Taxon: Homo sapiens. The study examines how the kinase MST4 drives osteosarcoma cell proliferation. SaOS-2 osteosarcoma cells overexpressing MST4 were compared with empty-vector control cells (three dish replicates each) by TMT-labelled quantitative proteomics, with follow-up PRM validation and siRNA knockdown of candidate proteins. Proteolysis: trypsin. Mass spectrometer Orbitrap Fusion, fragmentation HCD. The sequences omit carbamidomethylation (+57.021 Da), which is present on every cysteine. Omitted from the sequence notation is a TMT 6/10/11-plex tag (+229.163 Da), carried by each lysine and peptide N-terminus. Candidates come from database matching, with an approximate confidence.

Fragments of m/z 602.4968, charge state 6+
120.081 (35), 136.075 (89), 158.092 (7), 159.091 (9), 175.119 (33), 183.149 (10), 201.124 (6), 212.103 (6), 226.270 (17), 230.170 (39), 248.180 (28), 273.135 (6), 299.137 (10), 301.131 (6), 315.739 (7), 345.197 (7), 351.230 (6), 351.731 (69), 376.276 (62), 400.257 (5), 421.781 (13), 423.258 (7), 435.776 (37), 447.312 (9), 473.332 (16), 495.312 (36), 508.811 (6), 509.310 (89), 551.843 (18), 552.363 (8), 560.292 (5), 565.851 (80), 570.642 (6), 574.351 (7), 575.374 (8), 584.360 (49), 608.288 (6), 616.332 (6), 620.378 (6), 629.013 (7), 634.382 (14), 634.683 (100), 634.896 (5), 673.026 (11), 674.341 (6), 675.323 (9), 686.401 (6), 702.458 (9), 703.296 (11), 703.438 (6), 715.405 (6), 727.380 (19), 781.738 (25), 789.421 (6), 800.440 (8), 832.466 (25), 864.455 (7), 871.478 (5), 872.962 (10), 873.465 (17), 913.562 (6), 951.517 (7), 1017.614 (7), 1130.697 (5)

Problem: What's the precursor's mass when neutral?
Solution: It is 3608.937 Da, since (m/z − 1.00728) × 6 gives that value.

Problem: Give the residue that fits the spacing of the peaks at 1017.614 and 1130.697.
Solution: Spacing 113.083 -> leucine or isoleucine (L/I), residue mass 113.084.

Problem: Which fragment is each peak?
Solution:
175.119  y1+ +R
832.466  y8+
616.332  y11++ +ENR
951.517  y15++
634.683  y15+++
673.026  y16+++ +D
727.380  y17+++ +Y
781.738  y18+++ +Y
702.458  b2+ +KD
351.731  b2++
400.257  b3++ +P
435.776  b4++ +A
1017.614  b5+ +F
509.310  b5++
1130.697  b6+ +L
565.851  b6++
634.382  b7++ +H
423.258  b7+++
158.092  y1-NH3+
201.124  int SL
273.135  int HY-CO
301.131  int HY
120.081  immonium F
136.075  immonium Y
230.170  intact tag

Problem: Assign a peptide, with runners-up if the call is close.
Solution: KDPAFLHYYDPSKEENRPVGGFSLR - secure

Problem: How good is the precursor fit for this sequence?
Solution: That is an error of +0.6 ppm, since the calculated m/z is 602.4964.

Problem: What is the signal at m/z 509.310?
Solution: The ion at m/z 509.310 is b5++, corresponding to the first 5 residues (KDPAF), charge 2+.

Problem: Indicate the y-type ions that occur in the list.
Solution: y1, y8, y11, y15, y16, y17 and y18.